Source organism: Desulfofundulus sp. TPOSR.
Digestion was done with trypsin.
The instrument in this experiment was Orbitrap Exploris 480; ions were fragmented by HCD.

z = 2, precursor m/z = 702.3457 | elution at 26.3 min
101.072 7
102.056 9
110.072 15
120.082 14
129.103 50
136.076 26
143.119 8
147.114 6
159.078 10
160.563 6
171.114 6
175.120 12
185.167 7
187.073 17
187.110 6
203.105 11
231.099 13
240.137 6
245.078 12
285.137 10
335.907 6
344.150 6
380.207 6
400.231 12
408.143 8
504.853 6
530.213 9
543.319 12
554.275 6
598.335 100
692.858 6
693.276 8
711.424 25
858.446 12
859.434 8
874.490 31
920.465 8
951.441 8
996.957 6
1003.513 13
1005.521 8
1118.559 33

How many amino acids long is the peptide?
It has 12 residues.

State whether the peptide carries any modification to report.
Modifications to report: none.

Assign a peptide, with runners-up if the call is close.
DAVDEYIPTPQR (almost certain, 99%)

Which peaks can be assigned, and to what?
598.335  y5
1118.559  y9
874.490  y7
136.076  immonium Y
711.424  y6
187.073  b2
1003.513  y8
400.231  y3
245.078  int. DE
175.120  y1
159.078  a2
102.056  immonium E
530.213  b5
408.143  int. DEY
693.276  b6
143.119  int. AV-CO
101.072  immonium Q
171.114  int. AV
344.150  int. VDE

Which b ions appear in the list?
b2, b5 and b6.